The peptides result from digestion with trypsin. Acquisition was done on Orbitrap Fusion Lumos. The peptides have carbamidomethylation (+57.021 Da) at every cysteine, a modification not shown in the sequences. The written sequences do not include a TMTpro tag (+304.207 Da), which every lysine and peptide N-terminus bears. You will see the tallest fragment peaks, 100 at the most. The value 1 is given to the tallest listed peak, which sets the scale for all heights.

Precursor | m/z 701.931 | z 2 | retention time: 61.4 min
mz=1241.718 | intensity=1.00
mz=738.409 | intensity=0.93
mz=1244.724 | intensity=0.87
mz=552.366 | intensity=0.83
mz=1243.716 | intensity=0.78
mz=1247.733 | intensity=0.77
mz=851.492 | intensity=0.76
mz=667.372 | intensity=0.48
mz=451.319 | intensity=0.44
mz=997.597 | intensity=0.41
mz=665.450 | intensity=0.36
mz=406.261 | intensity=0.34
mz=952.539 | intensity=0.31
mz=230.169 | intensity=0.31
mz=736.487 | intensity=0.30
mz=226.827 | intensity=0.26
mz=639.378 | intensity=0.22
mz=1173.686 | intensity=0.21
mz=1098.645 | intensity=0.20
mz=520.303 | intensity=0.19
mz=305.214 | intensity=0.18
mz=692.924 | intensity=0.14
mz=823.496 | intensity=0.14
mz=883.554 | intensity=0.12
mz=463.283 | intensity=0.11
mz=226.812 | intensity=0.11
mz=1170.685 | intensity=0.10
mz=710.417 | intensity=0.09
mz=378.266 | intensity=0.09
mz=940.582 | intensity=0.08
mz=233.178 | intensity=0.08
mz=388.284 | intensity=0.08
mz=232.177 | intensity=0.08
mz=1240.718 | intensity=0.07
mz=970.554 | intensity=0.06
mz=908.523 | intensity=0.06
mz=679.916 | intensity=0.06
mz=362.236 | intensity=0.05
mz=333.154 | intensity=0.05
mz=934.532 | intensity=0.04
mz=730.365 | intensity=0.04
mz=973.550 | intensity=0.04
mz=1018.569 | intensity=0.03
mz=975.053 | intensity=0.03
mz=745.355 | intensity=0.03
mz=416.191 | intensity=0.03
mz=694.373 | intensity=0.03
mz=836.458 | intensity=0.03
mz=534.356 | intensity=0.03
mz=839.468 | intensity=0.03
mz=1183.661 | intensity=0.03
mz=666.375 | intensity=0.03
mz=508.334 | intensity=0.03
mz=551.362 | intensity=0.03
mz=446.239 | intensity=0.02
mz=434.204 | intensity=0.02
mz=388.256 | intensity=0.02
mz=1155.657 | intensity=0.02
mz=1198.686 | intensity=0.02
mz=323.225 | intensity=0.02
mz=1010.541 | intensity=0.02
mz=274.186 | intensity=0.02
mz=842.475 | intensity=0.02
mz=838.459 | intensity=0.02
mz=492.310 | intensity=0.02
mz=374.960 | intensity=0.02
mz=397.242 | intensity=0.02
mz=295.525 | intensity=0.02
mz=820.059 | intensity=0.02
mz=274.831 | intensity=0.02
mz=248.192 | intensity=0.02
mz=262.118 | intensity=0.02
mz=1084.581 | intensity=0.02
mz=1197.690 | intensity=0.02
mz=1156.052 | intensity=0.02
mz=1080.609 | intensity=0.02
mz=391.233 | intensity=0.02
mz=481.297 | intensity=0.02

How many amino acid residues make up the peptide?
Length: 8 residues.

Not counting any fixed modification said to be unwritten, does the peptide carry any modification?
Nope.

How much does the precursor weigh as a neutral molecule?
M = (m/z − 1.00728) × 2 = 1401.847 Da.

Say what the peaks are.
451.319 (y1+ +K); 552.366 (y2+ +T); 665.450 (y3+ +I); 736.487 (y4+ +A); 883.554 (y5+ +F); 940.582 (y6+ +G); 997.597 (y7+ +G); 406.261 (b1+ +T); 463.283 (b2+ +G); 520.303 (b3+ +G); 667.372 (b4+ +F); 738.409 (b5+ +A); 851.492 (b6+ +I); 952.539 (b7+ +T); 534.356 (y2-H2O+); 934.532 (b7-H2O+); 378.266 (a1+); 492.310 (a3+); 639.378 (a4+); 710.417 (a5+); 823.496 (a6+); 692.924 (p-H2O++); 262.118 (GGF internal); 333.154 (GGFA internal); 305.214 (tag ion)

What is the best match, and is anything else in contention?
1. TGGFAITK 0.99